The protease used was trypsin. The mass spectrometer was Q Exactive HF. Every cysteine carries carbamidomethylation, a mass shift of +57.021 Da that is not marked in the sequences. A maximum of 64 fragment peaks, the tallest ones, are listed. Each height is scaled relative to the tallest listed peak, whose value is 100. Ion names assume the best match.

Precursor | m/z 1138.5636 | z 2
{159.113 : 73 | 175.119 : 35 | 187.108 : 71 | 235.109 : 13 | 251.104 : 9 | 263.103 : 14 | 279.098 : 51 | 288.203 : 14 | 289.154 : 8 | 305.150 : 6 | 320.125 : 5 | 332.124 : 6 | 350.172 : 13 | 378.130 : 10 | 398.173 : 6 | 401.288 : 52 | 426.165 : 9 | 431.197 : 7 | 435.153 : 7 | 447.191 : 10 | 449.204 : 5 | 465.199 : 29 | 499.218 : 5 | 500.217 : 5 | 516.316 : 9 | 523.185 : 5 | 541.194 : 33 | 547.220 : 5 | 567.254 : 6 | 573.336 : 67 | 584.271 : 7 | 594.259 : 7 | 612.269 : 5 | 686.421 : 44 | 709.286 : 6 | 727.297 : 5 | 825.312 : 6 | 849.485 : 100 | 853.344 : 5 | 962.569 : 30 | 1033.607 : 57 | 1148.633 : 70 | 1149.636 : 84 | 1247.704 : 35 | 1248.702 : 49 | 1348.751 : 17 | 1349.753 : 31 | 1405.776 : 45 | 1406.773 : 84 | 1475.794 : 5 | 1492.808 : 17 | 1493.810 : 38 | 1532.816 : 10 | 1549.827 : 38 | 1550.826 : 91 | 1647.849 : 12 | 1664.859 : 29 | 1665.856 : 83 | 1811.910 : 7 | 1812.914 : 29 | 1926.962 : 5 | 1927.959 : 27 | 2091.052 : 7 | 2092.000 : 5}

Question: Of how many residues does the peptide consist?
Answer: It has 21 residues.

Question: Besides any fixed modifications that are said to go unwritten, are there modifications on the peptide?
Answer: No.

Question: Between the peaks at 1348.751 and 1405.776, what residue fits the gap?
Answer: Gap of 57.025 observed, consistent with residue mass 57.021 for glycine (G).

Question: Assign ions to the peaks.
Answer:
y1 +R	175.119
y2 +L	288.203
y3 +L	401.288
y4 +D	516.316
y5 +G	573.336
y6 +L	686.421
y7 +Y	849.485
y8 +I	962.569
y9 +A	1033.607
y10 +D	1148.633
y11 +V	1247.704
y12 +T	1348.751
y13 +G	1405.776
y14 +S	1492.808
y15 +G	1549.827
y16 +D	1664.859
y17 +F	1811.910
y18 +D	1926.962
b2 +SV	187.108
b3 +Y	350.172
b4 +D	465.199
b5 +F	612.269
b6 +D	727.297
b4-H2O	447.191
b5-H2O	594.259
b6-H2O	709.286
b8-H2O	853.344
a2	159.113
a5	584.271
int. DF-CO	235.109
int. YD-CO	251.104
int. DF	263.103
int. YD	279.098
int. FDG	320.125
int. DFD	378.130
int. YDF	426.165
int. DFDG	435.153
int. YLGD	449.204
int. YDFD	541.194
y10 isotope	1149.636
y11 isotope	1248.702

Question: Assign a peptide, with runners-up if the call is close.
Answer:
#1 SVYDFDGSGTVDAIYLGDLLR | 0.99

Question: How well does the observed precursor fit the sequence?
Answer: Compared with the calculated m/z (1138.5577), the error amounts to +5.2 ppm.

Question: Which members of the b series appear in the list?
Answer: b2, b3, b4, b5 and b6.

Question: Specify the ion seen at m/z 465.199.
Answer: Identity of m/z 465.199: b4 - the first 4 residues (SVYD), charge 1+.